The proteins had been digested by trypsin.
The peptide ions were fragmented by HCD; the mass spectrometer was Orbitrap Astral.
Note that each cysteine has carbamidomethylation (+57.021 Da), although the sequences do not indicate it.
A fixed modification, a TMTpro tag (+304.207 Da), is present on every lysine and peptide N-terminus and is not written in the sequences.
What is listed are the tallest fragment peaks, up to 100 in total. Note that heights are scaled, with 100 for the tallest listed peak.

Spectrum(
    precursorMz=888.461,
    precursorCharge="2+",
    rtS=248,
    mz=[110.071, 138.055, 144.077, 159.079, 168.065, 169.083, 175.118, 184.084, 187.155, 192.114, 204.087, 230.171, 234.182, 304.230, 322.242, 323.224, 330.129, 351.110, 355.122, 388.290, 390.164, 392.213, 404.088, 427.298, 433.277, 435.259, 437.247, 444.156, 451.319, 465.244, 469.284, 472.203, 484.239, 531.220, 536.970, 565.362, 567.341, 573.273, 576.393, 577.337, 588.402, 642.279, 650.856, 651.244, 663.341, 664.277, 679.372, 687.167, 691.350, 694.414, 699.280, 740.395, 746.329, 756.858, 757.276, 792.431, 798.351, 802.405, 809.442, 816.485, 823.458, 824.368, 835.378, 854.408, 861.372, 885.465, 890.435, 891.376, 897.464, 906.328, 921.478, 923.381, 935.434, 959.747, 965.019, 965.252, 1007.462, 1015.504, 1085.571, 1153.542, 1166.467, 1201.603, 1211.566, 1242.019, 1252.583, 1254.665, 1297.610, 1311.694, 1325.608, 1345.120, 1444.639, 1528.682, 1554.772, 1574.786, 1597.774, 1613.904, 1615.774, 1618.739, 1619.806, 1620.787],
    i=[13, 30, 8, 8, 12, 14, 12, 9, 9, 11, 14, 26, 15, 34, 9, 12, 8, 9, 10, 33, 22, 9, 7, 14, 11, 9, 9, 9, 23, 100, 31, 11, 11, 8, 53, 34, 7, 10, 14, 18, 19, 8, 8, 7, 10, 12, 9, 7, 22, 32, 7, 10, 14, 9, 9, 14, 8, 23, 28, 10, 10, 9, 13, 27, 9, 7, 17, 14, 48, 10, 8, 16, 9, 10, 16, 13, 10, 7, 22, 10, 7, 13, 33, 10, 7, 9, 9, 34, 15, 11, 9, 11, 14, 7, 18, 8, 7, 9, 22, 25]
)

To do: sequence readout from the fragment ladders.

The precursor is at m/z 888.461, its charge is 2+, and its neutral mass is 1774.907 Da.

From the C-terminus, the y series, with water plus one proton (19.018) as its origin:
y1 451.319: +432.301 = K(+304.21)
y2 565.362: +114.043 = N
y3 694.414: +129.052 = E
y4 809.442: +115.028 = D
y6 1085.571: +276.129 = maybe E + F, or L/I + Y; order not shown
Spacing between the final y ion and MH+: 690.34 = a gap of unknown composition

The b series is read from the N-terminus and starts from a proton (1.007):
b1 465.244: +464.237 = C(+57.02) with the terminal +304.21
b3 691.350: +226.106 = maybe E + P; order not shown
b4 854.408: +163.058 = Y
b ion 1211.566: +357.158 = a gap of unknown composition
b ion 1325.608: +114.042 = N
Going from the last b ion to the whole peptide (MH+ minus water): 432.30 = K(+304.21)

From b 854.408, y 809.442 and the neutral mass: 113.07 = L/I

Sequence with mass gaps: C[226.106 Da]YLDENK. Leu and Ile weigh the same, so both are written L.

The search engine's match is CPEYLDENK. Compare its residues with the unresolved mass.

226.106: PE, 226.095 by calculation
Whole peptide: calculated 1774.906 Da, measured 1774.907.

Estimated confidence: firm
What each peak is: a1 (437.247) | y1 (451.319) | b1 (465.244) | internal LDEN (472.203) | y2 (565.362) | a3 (663.341) | b3 (691.350) | y3 (694.414) | y4 (809.442) | b4 (854.408) | y6 (1085.571) | b7 (1211.566) | a8 (1297.610) | y8 (1311.694) | b8 (1325.608)